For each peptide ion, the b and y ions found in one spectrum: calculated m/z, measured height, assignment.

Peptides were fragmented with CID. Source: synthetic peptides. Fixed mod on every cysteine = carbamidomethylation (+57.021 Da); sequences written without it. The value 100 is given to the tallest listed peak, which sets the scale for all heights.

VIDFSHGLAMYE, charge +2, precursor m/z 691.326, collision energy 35
213.160 2 b2
311.124 49 y2
328.187 3 b3
350.177 1 b6^2+
378.687 1 b7^2+
435.229 1 b8^2+
442.164 13 y3
454.203 1 y8^2+
470.748 1 b9^2+
475.255 1 b4
513.201 15 y4
536.268 7 b10^2+
562.287 1 b5
585.250 2 y10^2+
617.800 33 b11^2+
626.285 4 y5
641.792 2 y11^2+
699.346 1 b6
756.367 1 b7
820.366 1 y7
869.452 33 b8
907.398 5 y8
940.489 33 b9
1054.466 6 y9
1071.529 100 b10
1169.493 18 y10
1234.593 20 b11
1282.577 1 y11

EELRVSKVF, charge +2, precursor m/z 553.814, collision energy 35
166.086 3 y1
259.092 1 b2
264.642 1 b4^2+
265.155 10 y2
290.179 1 y5^2+
314.177 1 b5^2+
368.229 1 y6^2+
372.177 1 b3
393.250 2 y3
421.740 3 b7^2+
424.771 22 y7^2+
471.274 100 b8^2+
480.282 9 y4
489.293 5 y8^2+
528.278 3 b4
579.350 1 y5
627.346 3 b5
714.378 5 b6
735.451 1 y6
842.473 31 b7
848.535 2 y7
941.541 4 b8
977.578 1 y8

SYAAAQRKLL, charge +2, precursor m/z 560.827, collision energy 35
245.186 6 y2
251.103 23 b2
322.140 21 b3
329.224 1 y5^2+
364.742 3 y6^2+
373.281 2 y3
393.177 8 b4
400.261 13 y7^2+
435.780 53 y8^2+
438.738 4 b8^2+
464.214 4 b5
495.280 100 b9^2+
517.311 8 y9^2+
529.382 9 y4
592.273 1 b6
657.441 14 y5
728.478 25 y6
748.374 7 b7
799.515 22 y7
870.552 21 y8
876.469 18 b8
989.553 1 b9

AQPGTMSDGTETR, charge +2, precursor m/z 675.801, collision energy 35
200.103 1 b2
276.167 1 y2
297.156 1 b3
354.177 1 b4
383.172 1 y7^2+
405.209 1 y3
455.225 1 b5
506.257 1 y4
563.278 1 y5
576.253 100 y11^2+
586.265 1 b6
640.283 1 y12^2+
765.337 1 y7
788.324 1 b8
896.378 2 y8
946.393 1 b10
997.425 1 y9
1054.447 1 y10
1075.436 1 b11
1151.500 22 y11
1176.484 1 b12

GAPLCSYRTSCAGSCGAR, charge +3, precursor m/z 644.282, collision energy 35
226.119 5 b3
232.108 1 y4^2+
246.156 1 y2
303.178 3 y3
304.134 1 y6^2+
339.203 12 b4
419.668 7 y8^2+
453.219 5 b8^2+
463.184 12 y9^2+
463.208 12 y4
499.233 18 b5
503.742 11 b9^2+
513.708 6 y10^2+
547.258 19 b10^2+
550.240 16 y5
586.265 19 b6
591.759 25 y11^2+
607.262 37 y6
627.274 72 b11^2+
662.792 33 b12^2+
673.290 20 y12^2+
678.299 24 y7
691.303 15 b13^2+
716.806 56 y13^2+
749.329 7 b7
796.822 100 y14^2+
814.834 7 b15^2+
838.329 25 y8
853.364 29 y15^2+
878.864 9 b17^2+
901.890 81 y16^2+
905.430 7 b8
925.361 4 y9
937.409 2 y17^2+
1006.477 2 b9
1026.409 5 y10
1093.510 2 b10
1182.510 1 y11
1253.540 1 b11
1381.599 1 b13

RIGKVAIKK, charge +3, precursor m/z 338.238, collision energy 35
147.113 18 y1
164.111 1 b3^2+
228.158 10 b4^2+
230.168 13 y4^2+
270.192 13 b2
275.208 5 y2
277.692 76 b5^2+
279.702 78 y5^2+
313.211 20 b6^2+
327.214 20 b3
369.753 3 b7^2+
372.261 8 y7^2+
388.292 20 y3
428.803 3 y8^2+
433.800 100 b8^2+
455.309 93 b4
459.329 53 y4
554.377 2 b5
558.397 11 y5
625.414 2 b6
738.498 8 b7

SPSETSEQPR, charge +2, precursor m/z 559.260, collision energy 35
175.119 2 y1
185.092 12 b2
272.124 54 b3
272.172 54 y2
359.180 9 y6^2+
400.230 38 y3
401.167 18 b4
467.217 11 y8^2+
502.214 27 b5
515.744 50 y9^2+
529.273 31 y4
589.246 3 b6
616.305 94 y5
717.353 100 y6
718.289 34 b7
846.348 58 b8
846.395 58 y7
933.427 41 y8
943.400 2 b9

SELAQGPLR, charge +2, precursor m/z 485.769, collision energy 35
175.119 8 y1
217.082 48 b2
285.672 4 y5^2+
288.203 3 y2
321.190 1 y6^2+
330.166 39 b3
377.732 37 y7^2+
385.256 18 y3
401.203 44 b4
442.253 100 y8^2+
442.277 100 y4
529.262 41 b5
570.336 63 y5
586.283 10 b6
641.373 63 y6
683.336 1 b7
754.457 71 y7
796.420 10 b8

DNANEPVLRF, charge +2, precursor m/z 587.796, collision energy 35
166.086 1 y1
230.077 14 b2
301.114 9 b3
316.200 1 y5^2+
322.187 53 y2
415.157 8 b4
435.271 20 y3
437.743 1 y7^2+
473.261 6 y8^2+
505.257 78 b9^2+
530.283 3 y9^2+
534.340 3 y4
544.200 47 b5
631.393 100 y5
641.253 1 b6
740.321 7 b7
760.435 25 y6
853.405 24 b8
874.478 28 y7
945.515 15 y8
1009.506 7 b9
1059.558 1 y9

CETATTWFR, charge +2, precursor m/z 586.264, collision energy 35
175.119 9 y1
290.081 39 b2
305.161 1 y4^2+
322.187 28 y2
391.128 25 b3
391.203 25 y6^2+
441.727 6 y7^2+
462.165 13 b4
508.267 38 y3
563.213 48 b5
609.314 26 y4
664.261 9 b6
710.362 60 y5
781.399 43 y6
850.340 6 b7
882.447 100 y7
997.408 8 b8
1011.489 3 y8

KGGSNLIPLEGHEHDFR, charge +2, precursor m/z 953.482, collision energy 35
322.187 12 y2
330.177 1 b4
384.224 1 b8^2+
437.214 1 y3
444.220 1 b5
505.287 1 b10^2+
533.798 1 b11^2+
557.304 4 b6
570.265 1 y9^2+
574.273 5 y4
602.328 1 b12^2+
618.791 1 y10^2+
670.388 27 b7
675.333 1 y11^2+
703.316 2 y5
735.378 1 b14^2+
767.441 1 b8
788.897 1 y13^2+
792.892 1 b15^2+
832.413 1 y14^2+
840.375 2 y6
866.426 1 b16^2+
880.525 4 b9
889.434 12 y16^2+
897.396 16 y7
1009.568 8 b10
1026.439 3 y8
1066.589 1 b11
1139.523 2 y9
1203.648 2 b12
1236.576 100 y10
1332.691 5 b13
1349.660 8 y11
1462.744 2 y12
1469.750 1 b14
1576.787 1 y13
1584.776 17 b15
1663.819 1 y14
1720.840 1 y15
1731.845 1 b16
1777.862 1 y16